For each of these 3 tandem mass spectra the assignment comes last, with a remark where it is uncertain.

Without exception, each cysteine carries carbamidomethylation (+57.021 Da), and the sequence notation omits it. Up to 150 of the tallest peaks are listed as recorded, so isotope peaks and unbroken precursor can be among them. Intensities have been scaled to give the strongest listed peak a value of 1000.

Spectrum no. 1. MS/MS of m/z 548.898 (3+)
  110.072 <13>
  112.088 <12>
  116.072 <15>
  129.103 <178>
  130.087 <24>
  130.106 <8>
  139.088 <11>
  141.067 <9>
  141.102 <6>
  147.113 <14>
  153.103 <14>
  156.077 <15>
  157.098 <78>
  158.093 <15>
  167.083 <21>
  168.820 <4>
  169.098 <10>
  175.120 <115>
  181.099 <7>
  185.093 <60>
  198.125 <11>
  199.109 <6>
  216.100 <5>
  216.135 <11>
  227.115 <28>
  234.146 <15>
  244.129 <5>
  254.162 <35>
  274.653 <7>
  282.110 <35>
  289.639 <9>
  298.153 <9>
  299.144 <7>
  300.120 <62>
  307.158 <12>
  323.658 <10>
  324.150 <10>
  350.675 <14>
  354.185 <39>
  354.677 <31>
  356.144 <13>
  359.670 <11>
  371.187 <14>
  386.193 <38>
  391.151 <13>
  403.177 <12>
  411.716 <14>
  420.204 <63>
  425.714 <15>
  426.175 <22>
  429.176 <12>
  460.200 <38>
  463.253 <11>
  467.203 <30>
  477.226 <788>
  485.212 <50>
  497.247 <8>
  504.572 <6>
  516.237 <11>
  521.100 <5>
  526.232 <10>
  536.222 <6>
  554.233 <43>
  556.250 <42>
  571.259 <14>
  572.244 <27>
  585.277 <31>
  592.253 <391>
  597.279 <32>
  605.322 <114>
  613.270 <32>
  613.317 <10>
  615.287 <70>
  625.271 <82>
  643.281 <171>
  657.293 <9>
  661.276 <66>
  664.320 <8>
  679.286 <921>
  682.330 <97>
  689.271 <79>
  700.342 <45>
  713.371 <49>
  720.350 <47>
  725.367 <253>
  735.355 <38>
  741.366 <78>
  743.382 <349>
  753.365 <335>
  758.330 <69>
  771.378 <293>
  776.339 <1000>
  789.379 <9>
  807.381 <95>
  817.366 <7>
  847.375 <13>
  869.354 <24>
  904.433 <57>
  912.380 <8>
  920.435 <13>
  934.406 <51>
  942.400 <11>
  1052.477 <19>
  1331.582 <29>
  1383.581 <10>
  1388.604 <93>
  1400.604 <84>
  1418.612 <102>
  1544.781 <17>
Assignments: y1 +R at 175.120 | y4 +GGM at 420.204 | y5 +G at 477.226 | y6 +D at 592.253 | y7 +S at 679.286 | y8 +P at 776.339 | y9 +A at 847.375 | y10 +S at 934.406 | b2 +KS at 216.135 | b6++ at 356.144 | b8 +SA at 869.354 | y1-NH3 at 158.093 | y4-NH3 at 403.177 | y5-NH3 at 460.200 | y7-H2O at 661.276 | y8-H2O at 758.330 | y14-H3PO4 at 1331.582 | y15-H3PO4 at 1418.612 | b2-H2O at 198.125 | b2-NH3 at 199.109 | b6-H3PO4++ at 307.158 | b7-H3PO4 at 700.342 | b7-H3PO4++ at 350.675 | b7-NH3++ at 391.151 | b8-H3PO4 at 771.378 | b8-H3PO4++ at 386.193 | b8-H2O++ at 426.175 | precursor-H3PO4+++ at 516.237 | internal AP-CO at 141.102 | internal PS-CO at 157.098 | internal PS-H2O at 167.083 | internal AP at 169.098 | internal PS at 185.093 | internal PSD-H2O at 282.110 | internal PSD at 300.120 | imm(R-NH3) at 112.088
Assignment: KSS[Phospho]RGDSAPSDGGGMR [0.85] or KS[Phospho]SRGDSAPSDGGGMR [0.15]
Localization is not certain.

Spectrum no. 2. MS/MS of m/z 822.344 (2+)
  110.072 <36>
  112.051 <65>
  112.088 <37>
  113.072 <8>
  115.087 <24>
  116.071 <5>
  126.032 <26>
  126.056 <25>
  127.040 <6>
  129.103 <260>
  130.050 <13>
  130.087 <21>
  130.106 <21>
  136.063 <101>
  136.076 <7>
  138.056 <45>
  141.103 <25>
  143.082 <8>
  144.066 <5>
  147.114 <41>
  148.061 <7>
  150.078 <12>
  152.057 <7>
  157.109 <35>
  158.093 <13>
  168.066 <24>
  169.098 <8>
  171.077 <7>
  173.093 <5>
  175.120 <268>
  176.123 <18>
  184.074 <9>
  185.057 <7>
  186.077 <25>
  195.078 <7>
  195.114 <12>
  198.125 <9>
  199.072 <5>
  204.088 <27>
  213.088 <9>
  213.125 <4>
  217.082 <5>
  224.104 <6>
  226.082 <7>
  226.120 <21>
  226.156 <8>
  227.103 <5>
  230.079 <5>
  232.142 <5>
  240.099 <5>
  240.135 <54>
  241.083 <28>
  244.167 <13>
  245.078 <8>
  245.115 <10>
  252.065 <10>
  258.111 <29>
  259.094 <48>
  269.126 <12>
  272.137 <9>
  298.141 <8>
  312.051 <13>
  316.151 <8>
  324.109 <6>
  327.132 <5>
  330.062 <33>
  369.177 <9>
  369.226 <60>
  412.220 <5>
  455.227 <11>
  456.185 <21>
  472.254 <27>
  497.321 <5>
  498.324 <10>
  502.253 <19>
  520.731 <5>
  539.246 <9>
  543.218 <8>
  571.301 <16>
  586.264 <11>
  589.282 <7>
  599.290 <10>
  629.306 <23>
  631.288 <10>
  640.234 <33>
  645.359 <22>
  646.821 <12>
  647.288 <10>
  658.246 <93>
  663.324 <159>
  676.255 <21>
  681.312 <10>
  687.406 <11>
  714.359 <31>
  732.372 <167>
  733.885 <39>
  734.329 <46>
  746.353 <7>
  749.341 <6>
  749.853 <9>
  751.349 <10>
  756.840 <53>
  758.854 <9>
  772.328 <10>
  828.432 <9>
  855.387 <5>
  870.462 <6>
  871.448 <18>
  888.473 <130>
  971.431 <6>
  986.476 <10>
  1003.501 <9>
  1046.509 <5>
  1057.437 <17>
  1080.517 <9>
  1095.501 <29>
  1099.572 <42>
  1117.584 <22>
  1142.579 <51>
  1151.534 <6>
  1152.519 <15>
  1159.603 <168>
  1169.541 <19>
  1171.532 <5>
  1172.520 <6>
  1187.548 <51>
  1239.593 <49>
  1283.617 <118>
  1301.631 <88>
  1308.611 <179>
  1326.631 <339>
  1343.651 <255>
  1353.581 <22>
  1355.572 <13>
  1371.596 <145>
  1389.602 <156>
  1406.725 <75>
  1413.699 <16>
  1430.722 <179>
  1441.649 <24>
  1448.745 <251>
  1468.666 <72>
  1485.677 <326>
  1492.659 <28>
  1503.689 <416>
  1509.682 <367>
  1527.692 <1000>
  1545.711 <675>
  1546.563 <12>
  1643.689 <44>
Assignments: y1 +R at 175.120 | y4 +PAE at 472.254 | y6 +PY at 732.372 | y7 +R at 888.473 | y8 +D at 1003.501 | y8++ at 502.253 | y9 +R at 1159.603 | y1-H2O at 157.109 | y1-NH3 at 158.093 | y4-NH3 at 455.227 | y6-H2O at 714.359 | y7-H2O at 870.462 | y7-NH3 at 871.448 | y8-NH3 at 986.476 | y9-NH3 at 1142.579 | y9-H2O++ at 571.301 | y10-NH3++ at 629.306 | y11-H2O at 1343.651 | b2-H3PO4 at 185.057 | b5-H3PO4 at 543.218 | b6-H3PO4 at 658.246 | b10-H3PO4++ at 586.264 | b12-H3PO4 at 1371.596 | precursor at 1643.689 | imm(R-NH3) at 112.088 | imm(Y) at 136.076 | y1 isotope at 176.123
Assignment: S[Phospho]DSDRDRPYPAER [0.55] or SDS[Phospho]DRDRPYPAER [0.45]
Localization is not certain.

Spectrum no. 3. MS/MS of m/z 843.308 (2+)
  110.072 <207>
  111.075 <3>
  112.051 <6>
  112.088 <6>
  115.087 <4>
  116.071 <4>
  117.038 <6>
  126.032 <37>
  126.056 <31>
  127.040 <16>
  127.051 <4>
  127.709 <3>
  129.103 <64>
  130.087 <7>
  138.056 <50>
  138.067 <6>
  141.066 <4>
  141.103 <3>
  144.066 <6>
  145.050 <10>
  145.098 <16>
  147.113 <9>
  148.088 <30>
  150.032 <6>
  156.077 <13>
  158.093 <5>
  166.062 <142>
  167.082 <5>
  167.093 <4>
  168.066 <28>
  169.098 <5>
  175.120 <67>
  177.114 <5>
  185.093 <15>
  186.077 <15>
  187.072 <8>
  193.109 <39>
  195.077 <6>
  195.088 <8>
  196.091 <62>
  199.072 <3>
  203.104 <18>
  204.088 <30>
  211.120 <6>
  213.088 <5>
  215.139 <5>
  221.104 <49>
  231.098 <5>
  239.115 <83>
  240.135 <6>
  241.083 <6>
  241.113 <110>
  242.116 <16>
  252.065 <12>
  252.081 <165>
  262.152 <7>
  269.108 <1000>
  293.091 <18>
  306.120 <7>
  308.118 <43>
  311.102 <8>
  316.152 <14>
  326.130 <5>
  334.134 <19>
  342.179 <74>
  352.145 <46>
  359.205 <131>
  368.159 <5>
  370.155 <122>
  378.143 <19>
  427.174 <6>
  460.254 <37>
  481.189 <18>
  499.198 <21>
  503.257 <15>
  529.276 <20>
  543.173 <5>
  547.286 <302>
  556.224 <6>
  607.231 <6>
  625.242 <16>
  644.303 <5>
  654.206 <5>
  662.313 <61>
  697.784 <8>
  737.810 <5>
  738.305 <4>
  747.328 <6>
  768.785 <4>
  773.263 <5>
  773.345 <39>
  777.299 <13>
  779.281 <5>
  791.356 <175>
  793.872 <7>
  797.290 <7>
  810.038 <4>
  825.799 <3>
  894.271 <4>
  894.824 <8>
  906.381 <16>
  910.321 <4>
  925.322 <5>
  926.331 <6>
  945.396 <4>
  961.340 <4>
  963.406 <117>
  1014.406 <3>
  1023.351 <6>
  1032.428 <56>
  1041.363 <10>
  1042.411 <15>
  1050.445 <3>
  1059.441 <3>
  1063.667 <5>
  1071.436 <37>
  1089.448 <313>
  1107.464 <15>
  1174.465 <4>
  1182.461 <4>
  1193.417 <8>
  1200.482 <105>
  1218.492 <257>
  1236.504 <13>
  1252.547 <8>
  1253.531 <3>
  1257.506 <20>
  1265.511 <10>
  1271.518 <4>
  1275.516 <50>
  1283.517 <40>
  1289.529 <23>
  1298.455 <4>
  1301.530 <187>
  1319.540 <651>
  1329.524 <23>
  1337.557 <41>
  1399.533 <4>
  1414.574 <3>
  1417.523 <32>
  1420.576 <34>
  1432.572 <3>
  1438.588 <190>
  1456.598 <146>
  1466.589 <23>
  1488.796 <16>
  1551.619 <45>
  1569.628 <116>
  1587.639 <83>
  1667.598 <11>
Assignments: y1 +R at 175.120 | y2 +S at 262.152 | y3 +P at 359.205 | y4 +T at 460.254 | y5 +S at 547.286 | y6 +D at 662.313 | y7 +E at 791.356 | y8 +D at 906.381 | y9 +G at 963.406 | y13 at 1417.523 | b2 +MH at 269.108 | b3 +T at 370.155 | b4 +E at 499.198 | b5 +G at 556.224 | y1-NH3 at 158.093 | y3-NH3 at 342.179 | y5-H2O at 529.276 | y6-H2O at 644.303 | y7-H2O at 773.345 | y9-H2O at 945.396 | y10-H3PO4 at 1032.428 | y11-H3PO4 at 1089.448 | y12-H3PO4 at 1218.492 | y12-H2O at 1298.455 | y13-H3PO4 at 1319.540 | y14-H3PO4 at 1456.598 | y14-H2O++ at 768.785 | b3-H2O at 352.145 | b4-H2O at 481.189 | b6-H3PO4 at 625.242 | b8-H3PO4 at 797.290 | b9-H3PO4 at 926.331 | b10-H3PO4 at 1041.363 | a2 at 241.113 | internal PS-H2O at 167.082 | internal PS at 185.093 | internal EG at 187.072 | internal TE-CO at 203.104 | internal HT-CO at 211.120 | internal TE-H2O at 213.088 | internal HT-H2O at 221.104 | internal TE at 231.098 | internal HT at 239.115 | internal HTE at 368.159 | imm(H) at 110.072 | imm(R-NH3) at 112.088 | imm(H) isotope at 111.075 | a2 isotope at 242.116
Assignment: MHTEGS[Phospho]GDEDSTPSR [0.99]

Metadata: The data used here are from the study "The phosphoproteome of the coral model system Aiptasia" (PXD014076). Sample source (organism): Exaiptasia diaphana. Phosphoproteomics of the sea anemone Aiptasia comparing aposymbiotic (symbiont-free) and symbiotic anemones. Digested with trypsin. Where isotope peaks gave a fragment's charge, it was converted to its singly charged m/z.